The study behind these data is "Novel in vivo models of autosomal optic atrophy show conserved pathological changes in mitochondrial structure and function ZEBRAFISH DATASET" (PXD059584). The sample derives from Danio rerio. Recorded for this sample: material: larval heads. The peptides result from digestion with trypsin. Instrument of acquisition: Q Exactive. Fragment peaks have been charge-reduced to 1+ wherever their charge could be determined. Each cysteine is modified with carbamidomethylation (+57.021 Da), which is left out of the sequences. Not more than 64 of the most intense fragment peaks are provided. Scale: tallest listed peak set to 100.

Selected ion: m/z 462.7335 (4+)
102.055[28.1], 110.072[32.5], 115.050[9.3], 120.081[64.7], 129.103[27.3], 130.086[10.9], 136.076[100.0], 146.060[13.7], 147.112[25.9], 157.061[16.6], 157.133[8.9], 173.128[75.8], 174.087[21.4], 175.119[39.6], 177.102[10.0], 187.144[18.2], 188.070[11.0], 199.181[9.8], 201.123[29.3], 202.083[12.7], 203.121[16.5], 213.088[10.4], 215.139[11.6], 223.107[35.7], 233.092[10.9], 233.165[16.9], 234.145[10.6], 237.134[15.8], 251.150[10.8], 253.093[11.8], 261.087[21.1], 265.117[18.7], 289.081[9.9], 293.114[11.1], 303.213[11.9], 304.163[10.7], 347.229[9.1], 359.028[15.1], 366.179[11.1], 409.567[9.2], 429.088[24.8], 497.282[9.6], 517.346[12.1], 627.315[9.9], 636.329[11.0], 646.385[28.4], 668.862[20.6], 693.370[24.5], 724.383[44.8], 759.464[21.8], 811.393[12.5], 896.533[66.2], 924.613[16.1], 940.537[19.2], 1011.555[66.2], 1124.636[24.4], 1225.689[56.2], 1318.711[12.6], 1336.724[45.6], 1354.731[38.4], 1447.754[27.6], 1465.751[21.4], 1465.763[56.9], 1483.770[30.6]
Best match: NSYEETLDHLETLKR
Confidence: 0.50
Alternatives: NSYEETLDHLETIKR (confidence 0.50)
The I/L forms fit the peaks equally well.
Ion assignments (top candidate): 136.08 is imm(Y), 1011.56 is y(8)+, 896.53 is y(7)+, 1465.76 is y(12)-H2O+, 1225.69 is y(10)+, 1336.72 is y(11)-H2O+, 175.12 is y(1)+, 1354.73 is y(11)+, 110.07 is imm(H), 1483.77 is y(12)+, 646.39 is y(5)+, 102.06 is imm(E), 1124.64 is y(9)+, 759.46 is y(6)+, 174.09 is a(2)+, 668.86 is y(11)-H2O++, 265.12 is int YE-CO, 187.14 is int TL-CO, 202.08 is b(2)+, 517.35 is y(4)+, 303.21 is y(2)+, 253.09 is int DH, 215.14 is int TL, 366.18 is int LDH, 293.11 is int YE, 251.15 is int HL, 497.28 is y(8)-H2O++